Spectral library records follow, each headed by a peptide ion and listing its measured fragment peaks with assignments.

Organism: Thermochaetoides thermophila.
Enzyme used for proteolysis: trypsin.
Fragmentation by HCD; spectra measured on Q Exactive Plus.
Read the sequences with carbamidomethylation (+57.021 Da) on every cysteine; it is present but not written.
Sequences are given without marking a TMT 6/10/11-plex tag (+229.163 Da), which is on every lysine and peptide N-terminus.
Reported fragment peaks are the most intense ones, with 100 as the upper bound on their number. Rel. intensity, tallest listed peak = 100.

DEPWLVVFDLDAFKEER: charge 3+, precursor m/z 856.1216
120.081 22 Imm-F
136.075 38
138.055 70
144.065 6
159.091 10 Imm-W
163.060 8
168.065 39
173.461 6
173.471 19
175.119 27 y1+
186.076 22
204.086 100
230.170 48 tag ion
248.180 10
265.118 8
284.139 14
293.113 11
304.161 33 y2+
345.196 32 b1+
366.138 14
376.275 52
377.238 19
379.189 7
397.222 11 internal-PWL
435.730 11
446.244 25 a2+
474.239 60 b2+
485.265 8
496.292 7 internal-PWLV
504.787 79 y6++
523.343 73
571.291 15 b3+
594.380 63
611.367 12
618.842 62 y8++
654.882 10
705.414 12 internal-AFKE
723.424 41
728.418 8
729.370 10 a4+
749.888 15 y10++
757.371 69 b4+
785.441 7
785.939 11
799.423 11 y11++
799.927 13 y11++ iso1
810.064 7
820.959 9
821.462 13
842.461 14 a5+
848.962 11 y12++
849.462 15 y12++ iso1
850.459 18
853.450 7
853.686 11
853.938 19
854.188 18
862.477 9
870.455 82 b5+
871.983 11
886.487 33
897.996 8
906.001 9
907.005 10
907.500 18
923.004 8
964.014 9
969.524 52 b6+
973.019 16
985.555 7
1008.561 27 y6+
1009.041 13
1037.040 10
1037.542 14
1047.065 21 y15++
1047.567 38 y15++ iso1
1068.592 20 b7+
1074.563 10
1082.561 7
1093.056 7
1101.561 14
1102.064 22
1112.087 11
1123.593 12 y7+
1132.108 9 b15++
1138.586 9
1169.595 9
1196.618 9 b16++
1203.104 12
1203.603 24
1205.619 15
1206.123 34
1206.624 72
1214.092 7
1236.679 13 y8+
1253.132 7
1330.687 14 b9+
1351.697 12 y9+
1352.704 13 y9+ iso1
1498.775 13 y10+
Chance of being right: 99%